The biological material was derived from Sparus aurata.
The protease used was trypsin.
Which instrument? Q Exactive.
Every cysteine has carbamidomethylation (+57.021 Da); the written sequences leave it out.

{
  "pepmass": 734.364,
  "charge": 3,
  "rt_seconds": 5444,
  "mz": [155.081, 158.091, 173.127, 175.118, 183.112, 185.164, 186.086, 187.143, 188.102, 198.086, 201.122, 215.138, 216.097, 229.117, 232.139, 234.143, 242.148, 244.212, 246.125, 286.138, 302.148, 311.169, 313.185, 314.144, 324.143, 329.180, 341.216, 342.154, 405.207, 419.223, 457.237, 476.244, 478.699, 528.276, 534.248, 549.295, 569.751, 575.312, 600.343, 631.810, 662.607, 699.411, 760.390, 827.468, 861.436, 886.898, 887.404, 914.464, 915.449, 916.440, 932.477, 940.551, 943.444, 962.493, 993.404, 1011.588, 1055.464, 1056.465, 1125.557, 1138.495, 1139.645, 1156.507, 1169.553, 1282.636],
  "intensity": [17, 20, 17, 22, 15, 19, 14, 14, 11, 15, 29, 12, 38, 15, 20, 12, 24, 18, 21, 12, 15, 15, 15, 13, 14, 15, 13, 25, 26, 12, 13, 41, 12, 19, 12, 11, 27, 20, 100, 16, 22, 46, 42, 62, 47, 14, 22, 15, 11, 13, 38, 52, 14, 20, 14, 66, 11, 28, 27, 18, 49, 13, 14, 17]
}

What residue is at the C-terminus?
Lysine [K].

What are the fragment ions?
234.143 y2
246.125 a2
405.207 y4
476.244 y5
478.699 b8²⁺
569.751 b10-H2O²⁺
575.312 y6
760.390 y8
861.436 y9
914.464 y10-H2O
915.449 y10-NH3
932.477 y10
1055.464 b9
1138.495 b10-H2O
1156.507 b10

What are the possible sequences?
  CLSVHPDM(+15.99)VTIATGQVAGNSK | 99%